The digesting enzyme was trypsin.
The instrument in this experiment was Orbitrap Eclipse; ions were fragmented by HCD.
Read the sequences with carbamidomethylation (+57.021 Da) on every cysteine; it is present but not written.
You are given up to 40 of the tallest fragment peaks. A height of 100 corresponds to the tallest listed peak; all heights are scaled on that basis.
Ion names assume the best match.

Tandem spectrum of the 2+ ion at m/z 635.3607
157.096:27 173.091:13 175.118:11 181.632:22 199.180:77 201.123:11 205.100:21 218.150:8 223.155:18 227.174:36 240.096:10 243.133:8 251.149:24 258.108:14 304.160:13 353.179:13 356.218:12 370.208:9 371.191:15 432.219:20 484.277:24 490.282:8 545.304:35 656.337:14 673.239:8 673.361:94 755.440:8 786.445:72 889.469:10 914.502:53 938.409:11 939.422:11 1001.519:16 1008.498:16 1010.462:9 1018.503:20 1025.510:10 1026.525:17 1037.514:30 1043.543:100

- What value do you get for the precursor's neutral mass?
  1268.707 Da = 2 × (m/z − 1.00728).

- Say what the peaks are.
  y8 = 1043.543, y5 = 673.361, a2 = 199.180, y6 = 786.445, y7 = 914.502, b2 = 227.174, y4 = 545.304, b4 = 484.277, y3 = 432.219, y8-NH3 = 1026.525, LEQ internal = 371.191, y5-NH3 = 656.337, EQ internal = 258.108, y2 = 304.160, LEQ-H2O internal = 353.179, b3 = 356.218, y1 = 175.118, EQ-H2O internal = 240.096, QIQ internal = 370.208, LE internal = 243.133

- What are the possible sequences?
  LLEQIQLQER (confidence 99%)

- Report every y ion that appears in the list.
  y1, y2, y3, y4, y5, y6, y7 and y8.

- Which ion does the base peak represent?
  The ion y8 gives the peak at m/z 1043.543; it corresponds to the last 8 residues (EQIQLQER), charge 1+.